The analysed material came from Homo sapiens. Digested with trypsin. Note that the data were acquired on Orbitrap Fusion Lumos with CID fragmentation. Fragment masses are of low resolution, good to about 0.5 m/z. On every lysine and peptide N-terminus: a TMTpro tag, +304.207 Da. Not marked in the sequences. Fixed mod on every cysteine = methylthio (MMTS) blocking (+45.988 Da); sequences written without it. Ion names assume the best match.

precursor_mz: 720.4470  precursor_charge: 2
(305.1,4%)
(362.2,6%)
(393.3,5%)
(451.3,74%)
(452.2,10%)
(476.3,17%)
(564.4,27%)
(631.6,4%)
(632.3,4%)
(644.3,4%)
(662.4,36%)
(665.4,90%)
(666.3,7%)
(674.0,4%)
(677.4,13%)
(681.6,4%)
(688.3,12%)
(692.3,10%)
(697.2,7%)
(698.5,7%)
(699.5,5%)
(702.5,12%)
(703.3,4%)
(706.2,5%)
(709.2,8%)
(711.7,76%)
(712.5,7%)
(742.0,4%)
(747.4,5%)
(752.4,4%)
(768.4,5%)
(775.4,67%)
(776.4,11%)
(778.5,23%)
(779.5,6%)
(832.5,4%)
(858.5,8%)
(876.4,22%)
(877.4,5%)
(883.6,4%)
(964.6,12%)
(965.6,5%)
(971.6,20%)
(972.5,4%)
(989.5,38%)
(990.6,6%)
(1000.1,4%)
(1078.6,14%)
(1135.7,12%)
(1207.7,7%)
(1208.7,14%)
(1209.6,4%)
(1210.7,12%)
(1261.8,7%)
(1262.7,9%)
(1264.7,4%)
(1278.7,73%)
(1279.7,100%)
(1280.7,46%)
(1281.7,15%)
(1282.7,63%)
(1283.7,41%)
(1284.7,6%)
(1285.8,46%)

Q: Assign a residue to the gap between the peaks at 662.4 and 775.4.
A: For a gap of 113.0, the match is leucine or isoleucine (L/I), with residue mass 113.1.

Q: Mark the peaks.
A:
451.3 → y1+
564.4 → y2+
665.4 → y3+
778.5 → y4+
964.6 → y5+
1078.6 → y6+
362.2 → b1+
476.3 → b2+
662.4 → b3+
775.4 → b4+
876.4 → b5+
989.5 → b6+
644.3 → b3-H2O+
858.5 → b5-H2O+
971.6 → b6-H2O+
747.4 → a4+
711.7 → parent-H2O++
452.2 → y1+ isotope
666.3 → y3+ isotope
776.4 → b4+ isotope
779.5 → y4+ isotope
877.4 → b5+ isotope
965.6 → y5+ isotope
990.6 → b6+ isotope

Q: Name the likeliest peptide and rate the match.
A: GNWITLK
Conf.: 99%

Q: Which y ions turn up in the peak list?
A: y1, y2, y3, y4, y5 and y6.

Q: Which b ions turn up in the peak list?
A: b1, b2, b3, b4, b5 and b6.